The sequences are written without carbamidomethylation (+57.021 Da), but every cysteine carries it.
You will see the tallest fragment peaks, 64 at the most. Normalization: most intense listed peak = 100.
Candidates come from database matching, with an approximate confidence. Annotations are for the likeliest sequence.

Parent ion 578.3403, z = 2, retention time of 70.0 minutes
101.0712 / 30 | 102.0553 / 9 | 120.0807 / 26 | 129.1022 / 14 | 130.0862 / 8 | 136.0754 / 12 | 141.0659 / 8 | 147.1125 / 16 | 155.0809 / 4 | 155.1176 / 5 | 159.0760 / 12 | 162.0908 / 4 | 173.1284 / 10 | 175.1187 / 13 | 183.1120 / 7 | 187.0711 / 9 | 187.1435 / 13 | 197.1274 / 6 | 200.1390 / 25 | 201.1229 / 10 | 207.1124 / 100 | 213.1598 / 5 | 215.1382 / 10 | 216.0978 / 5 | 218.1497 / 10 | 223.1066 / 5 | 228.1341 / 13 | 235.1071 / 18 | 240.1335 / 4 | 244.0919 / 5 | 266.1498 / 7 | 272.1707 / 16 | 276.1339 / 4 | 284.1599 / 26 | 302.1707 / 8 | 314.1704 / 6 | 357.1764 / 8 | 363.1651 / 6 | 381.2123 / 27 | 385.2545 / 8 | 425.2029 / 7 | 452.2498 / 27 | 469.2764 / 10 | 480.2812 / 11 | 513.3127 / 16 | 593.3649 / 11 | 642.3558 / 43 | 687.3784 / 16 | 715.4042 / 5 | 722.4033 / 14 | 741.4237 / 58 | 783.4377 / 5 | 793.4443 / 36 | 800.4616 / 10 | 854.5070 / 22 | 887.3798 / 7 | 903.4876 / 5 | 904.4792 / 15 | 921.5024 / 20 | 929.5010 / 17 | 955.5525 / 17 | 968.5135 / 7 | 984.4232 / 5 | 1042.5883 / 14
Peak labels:
101.0712	immonium Q
102.0553	immonium E
173.1284	a2
175.1187	y1
183.1120	b2-18
201.1229	b2
272.1707	y2
284.1599	b3-18
302.1707	b3
385.2545	y3
469.2764	y8-18(2+)
513.3127	y4
642.3558	y5
741.4237	y6
854.5070	y7
955.5525	y8
1042.5883	y9
Match: LSTLVEQLPR
Certainty: high
Competing matches: nothing close
Mods: none
Chemical formula: C51H90N14O16
Calculated monoisotopic mass: 1154.6659 Da
Explained intensity: 34%
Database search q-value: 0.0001
Protein: Protein kinase domain-containing protein (AXG93_4751s1060, A0A176VFW1)
Organism: Marchantia polymorpha
Precursor neutral mass: 1154.666 Da
Residues the ladder does not order: none
Likely interfering peptide: NIEIGIVGADR (2+), giving b2 228.1341, b3 357.1764, y7 687.3784, y8 800.4616, y9 929.5010

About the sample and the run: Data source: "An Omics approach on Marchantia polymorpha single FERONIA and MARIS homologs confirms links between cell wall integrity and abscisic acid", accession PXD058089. The sample comes from Marchantia polymorpha. Experimental condition: run type: fraction series; material: thallus with rhizoids; pooled conditions: Tak-1, Tak-2, Mpfer-1, Mpmri-1; extract: strong cation exchange fractionation; fraction: SCX fraction 7. The proteins were cleaved with trypsin. Instrument: Q Exactive Plus (fragmentation by HCD).